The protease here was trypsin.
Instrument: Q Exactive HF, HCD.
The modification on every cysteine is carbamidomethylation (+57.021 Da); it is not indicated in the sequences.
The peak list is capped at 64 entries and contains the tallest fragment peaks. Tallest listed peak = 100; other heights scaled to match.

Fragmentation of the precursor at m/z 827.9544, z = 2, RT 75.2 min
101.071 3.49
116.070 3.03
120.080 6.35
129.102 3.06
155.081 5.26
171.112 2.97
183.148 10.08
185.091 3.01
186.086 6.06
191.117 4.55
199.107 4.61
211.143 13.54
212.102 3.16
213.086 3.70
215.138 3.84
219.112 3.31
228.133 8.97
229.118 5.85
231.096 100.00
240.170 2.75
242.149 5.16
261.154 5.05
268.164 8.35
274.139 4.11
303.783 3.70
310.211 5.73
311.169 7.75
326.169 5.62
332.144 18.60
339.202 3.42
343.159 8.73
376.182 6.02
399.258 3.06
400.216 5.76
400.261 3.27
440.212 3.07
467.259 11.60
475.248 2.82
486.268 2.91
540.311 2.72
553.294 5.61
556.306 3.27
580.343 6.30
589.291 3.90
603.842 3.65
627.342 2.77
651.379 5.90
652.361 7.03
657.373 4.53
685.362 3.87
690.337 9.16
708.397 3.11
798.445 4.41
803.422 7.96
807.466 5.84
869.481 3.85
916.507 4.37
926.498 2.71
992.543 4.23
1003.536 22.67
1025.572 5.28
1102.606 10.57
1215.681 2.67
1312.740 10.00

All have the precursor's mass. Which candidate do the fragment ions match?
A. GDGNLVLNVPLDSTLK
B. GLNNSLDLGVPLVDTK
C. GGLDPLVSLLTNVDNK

Answer: C

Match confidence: 99%
Annotated peaks: 261.15 -> y2+; 376.18 -> y3+; 475.25 -> y4+; 589.29 -> y5+; 690.34 -> y6+; 803.42 -> y7+; 916.51 -> y8+; 1003.54 -> y9+; 1102.61 -> y10+; 1215.68 -> y11+; 1312.74 -> y12+; 228.13 -> b3+; 343.16 -> b4+; 440.21 -> b5+; 553.29 -> b6+; 652.36 -> b7+; 129.10 -> y1-H2O+; 310.21 -> internal-PLV; 326.17 -> internal-LDP